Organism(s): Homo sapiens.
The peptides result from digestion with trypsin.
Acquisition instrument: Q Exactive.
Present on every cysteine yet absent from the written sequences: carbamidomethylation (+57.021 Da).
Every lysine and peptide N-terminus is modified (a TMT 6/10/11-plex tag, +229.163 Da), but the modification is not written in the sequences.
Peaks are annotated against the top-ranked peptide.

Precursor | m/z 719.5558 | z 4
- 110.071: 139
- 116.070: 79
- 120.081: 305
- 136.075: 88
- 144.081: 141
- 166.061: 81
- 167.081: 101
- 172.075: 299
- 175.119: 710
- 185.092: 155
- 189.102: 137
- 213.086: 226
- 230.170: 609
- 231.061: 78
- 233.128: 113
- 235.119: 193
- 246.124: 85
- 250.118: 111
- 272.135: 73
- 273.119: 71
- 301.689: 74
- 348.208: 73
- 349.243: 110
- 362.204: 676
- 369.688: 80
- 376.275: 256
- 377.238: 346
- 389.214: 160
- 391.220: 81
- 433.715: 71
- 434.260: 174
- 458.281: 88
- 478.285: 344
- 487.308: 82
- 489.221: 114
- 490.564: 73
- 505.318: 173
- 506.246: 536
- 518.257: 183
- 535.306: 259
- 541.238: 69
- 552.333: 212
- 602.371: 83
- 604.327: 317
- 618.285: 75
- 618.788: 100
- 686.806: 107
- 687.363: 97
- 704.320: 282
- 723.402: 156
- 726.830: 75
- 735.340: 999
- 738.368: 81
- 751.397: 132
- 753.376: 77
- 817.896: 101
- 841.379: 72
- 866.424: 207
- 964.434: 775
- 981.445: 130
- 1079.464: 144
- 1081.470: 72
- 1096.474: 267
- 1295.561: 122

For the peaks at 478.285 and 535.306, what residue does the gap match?
Peak-to-peak difference 57.021; matches glycine (G), residue mass 57.021.

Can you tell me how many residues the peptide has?
The peptide is 22 residues long.

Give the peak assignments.
y1 +R (175.119) | y3 +VD (389.214) | y4 +E (518.257) | y6 +GE (704.320) | y8 +PY (964.434) | y9 +D (1079.464) | y10^2 +R (618.285) | y12^2 +PH (735.340) | y12^3 (490.564) | y14^2 +PD (841.379) | b1 +F (377.238) | b2 +T (478.285) | b3 +G (535.306) | y2-18 (272.135) | y2-17 (273.119) | y12-17^2 (726.830) | b4-98 (604.327) | b5-98 (751.397) | b6-98 (866.424) | b7-98 (981.445) | b8-98 (1096.474) | a1 (349.243) | int. DP-28 (185.092) | int. DP (213.086) | int. DD (231.061) | int. PH (235.119) | int. PHR (391.220) | int. DPHR (506.246) | imm H (110.071) | imm F (120.081) | imm Y (136.075) | tag ion (230.170) | y10^2+i (618.788)

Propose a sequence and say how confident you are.
#1 FTGS[+79.9663]FDDDPDPHRDPYGEEVDR, probability 99%

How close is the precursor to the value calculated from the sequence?
Theory gives m/z 719.5566; the error is then -1.1 ppm.

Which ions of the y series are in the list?
y1, y3, y4, y6, y8, y9, y10, y12 and y14.